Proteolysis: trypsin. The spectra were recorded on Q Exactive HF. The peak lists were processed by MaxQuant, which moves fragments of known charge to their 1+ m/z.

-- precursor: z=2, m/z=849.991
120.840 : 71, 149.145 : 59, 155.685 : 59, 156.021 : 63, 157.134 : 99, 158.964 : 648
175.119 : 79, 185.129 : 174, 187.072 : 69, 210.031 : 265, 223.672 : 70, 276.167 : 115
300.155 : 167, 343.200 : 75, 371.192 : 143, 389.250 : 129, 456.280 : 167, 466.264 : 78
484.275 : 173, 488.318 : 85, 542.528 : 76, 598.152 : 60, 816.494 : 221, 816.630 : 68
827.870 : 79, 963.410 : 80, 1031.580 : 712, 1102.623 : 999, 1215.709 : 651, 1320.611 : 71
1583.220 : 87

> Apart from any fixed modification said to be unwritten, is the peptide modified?
No, none.

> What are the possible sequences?
* ALEGLLASQNTIVLTR (prob. 99%)

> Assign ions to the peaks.
a2 = 157.134, y1 = 175.119, b2 = 185.129, internal EG = 187.072, y2 = 276.167, internal LEG = 300.155, a4 = 343.200, b4 = 371.192, y3 = 389.250, a5 = 456.280, b5-H2O = 466.264, b5 = 484.275, y4 = 488.318, y7 = 816.494, y9 = 1031.580, y10 = 1102.623, y11 = 1215.709

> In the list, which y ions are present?
y1, y2, y3, y4, y7, y9, y10 and y11.

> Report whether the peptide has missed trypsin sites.
No.